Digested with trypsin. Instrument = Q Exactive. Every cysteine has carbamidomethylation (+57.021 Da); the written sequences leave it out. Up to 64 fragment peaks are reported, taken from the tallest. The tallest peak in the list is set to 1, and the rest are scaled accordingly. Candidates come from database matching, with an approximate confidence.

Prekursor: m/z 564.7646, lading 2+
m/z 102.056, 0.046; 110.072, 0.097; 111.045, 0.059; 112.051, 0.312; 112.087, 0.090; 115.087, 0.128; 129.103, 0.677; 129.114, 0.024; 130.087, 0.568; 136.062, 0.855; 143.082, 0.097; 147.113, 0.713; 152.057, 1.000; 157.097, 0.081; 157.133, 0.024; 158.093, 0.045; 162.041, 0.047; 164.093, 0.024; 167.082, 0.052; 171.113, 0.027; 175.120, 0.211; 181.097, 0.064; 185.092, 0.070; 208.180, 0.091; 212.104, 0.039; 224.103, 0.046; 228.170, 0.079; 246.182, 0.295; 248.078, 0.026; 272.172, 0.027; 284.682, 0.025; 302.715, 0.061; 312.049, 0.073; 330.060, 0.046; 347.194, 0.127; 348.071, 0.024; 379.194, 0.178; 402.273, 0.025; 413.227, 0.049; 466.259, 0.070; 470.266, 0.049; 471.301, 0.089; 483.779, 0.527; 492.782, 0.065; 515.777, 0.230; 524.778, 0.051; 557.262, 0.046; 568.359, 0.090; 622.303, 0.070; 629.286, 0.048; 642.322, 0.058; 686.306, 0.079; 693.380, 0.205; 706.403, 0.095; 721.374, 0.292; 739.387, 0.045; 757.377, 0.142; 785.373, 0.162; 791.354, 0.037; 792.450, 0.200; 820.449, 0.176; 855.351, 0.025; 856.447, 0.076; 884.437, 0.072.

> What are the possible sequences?
#1 AANRM(ox)S(ph)GVVK [99%]

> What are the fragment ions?
112.09 (imm(R-17)) | 115.09 (a2) | 129.10 (y1-18) | 129.11 (imm(R)) | 130.09 (y1-17) | 143.08 (b2) | 147.11 (y1) | 228.17 (y2-18) | 246.18 (y2) | 402.27 (y4) | 413.23 (b4) | 515.78 (precursor-98^2) | 629.29 (b6-98) | 686.31 (b7-98) | 785.37 (b8-98) | 884.44 (b9-98)

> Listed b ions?
b2 and b4.

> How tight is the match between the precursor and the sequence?
We calculate m/z 564.7652, so the error is -1.1 ppm.

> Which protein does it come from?
non-specific serine/threonine protein kinase (stk-10, V5IQP2), residues 728 to 737.